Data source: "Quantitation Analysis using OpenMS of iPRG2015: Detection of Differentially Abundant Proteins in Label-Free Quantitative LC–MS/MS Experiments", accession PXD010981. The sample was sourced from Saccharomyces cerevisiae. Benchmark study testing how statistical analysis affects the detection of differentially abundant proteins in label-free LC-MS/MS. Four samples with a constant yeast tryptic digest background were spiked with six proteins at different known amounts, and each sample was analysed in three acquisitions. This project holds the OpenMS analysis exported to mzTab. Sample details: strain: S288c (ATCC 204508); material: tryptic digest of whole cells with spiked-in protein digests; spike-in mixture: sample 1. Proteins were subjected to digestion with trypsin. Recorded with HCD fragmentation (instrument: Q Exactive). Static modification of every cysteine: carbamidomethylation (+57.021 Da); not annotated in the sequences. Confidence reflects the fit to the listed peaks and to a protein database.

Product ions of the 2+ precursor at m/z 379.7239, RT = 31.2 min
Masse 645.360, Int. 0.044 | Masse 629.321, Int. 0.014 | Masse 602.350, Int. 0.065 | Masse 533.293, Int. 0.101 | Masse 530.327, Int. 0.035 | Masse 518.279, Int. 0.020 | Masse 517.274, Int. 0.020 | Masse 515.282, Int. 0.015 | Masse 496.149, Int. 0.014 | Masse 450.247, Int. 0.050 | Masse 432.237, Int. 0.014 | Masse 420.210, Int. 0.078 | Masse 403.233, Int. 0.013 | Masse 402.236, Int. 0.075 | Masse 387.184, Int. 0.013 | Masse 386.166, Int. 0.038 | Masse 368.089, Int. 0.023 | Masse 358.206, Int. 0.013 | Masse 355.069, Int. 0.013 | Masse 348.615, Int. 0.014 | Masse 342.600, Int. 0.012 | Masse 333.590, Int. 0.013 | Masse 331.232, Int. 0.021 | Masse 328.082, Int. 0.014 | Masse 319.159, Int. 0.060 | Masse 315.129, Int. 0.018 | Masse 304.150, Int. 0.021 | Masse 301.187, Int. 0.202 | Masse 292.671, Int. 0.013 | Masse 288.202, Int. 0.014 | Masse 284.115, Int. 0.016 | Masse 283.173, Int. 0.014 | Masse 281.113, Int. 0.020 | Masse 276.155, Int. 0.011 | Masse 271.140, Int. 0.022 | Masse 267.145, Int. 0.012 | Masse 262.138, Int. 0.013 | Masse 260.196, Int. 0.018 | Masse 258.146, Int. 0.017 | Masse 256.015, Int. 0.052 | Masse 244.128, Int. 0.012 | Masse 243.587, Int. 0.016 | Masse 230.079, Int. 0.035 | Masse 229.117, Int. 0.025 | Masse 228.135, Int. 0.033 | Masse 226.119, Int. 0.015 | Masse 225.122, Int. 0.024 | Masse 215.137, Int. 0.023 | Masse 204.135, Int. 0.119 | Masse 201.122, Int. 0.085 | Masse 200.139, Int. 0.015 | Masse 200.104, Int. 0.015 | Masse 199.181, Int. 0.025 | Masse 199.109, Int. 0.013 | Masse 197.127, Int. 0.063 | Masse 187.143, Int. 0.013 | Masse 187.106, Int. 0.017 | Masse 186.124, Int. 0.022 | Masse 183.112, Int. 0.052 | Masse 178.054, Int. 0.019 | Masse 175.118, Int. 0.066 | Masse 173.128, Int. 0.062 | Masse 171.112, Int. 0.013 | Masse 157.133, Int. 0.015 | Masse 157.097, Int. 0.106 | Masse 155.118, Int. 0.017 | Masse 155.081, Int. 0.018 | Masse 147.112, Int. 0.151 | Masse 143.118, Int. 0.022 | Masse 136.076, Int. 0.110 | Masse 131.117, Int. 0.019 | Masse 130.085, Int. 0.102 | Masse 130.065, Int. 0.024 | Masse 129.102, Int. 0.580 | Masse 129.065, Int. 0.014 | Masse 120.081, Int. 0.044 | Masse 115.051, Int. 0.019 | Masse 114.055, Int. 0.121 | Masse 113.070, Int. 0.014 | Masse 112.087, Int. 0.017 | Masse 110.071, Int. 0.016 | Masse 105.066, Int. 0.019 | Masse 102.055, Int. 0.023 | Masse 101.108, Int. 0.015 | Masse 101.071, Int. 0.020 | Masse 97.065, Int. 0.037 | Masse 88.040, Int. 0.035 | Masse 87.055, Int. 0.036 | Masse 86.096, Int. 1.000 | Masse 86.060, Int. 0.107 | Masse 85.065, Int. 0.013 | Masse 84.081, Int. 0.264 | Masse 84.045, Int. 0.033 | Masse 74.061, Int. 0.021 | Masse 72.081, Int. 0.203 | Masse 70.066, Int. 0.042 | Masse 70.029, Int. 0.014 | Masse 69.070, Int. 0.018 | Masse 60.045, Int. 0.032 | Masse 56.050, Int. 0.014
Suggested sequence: GVSITPGK
ID confidence: very strong
Modifications: none | Chemical formula: C33H59N9O11 | Mass error: -0.2 ppm | Matched intensity: 61% | Organism: Saccharomyces cerevisiae
Ion assignments:
147.112	y1
204.135	y2
301.187	y3
402.236	y4
602.350	y6
157.097	b2
244.128	b3
130.085	y1-NH3
186.124	y2-H2O
187.106	y2-NH3
292.671	y6-H2O^2+
226.119	b3-H2O
129.102	a2
155.081	PG internal
171.112	TP-CO internal
173.128	SI-CO internal
183.112	SI-H2O internal
199.109	TP internal
201.122	SI internal
60.045	immonium S
70.066	immonium P
72.081	immonium V
74.061	immonium T
84.081	immonium K-NH3
86.096	immonium L/I
101.108	immonium K
Likely co-fragmented peptide: GGILTDGK, 2+, precursor 380.71. Ions: b2 115.051, b3 228.135, y3 319.159, y4 420.210, y5 533.293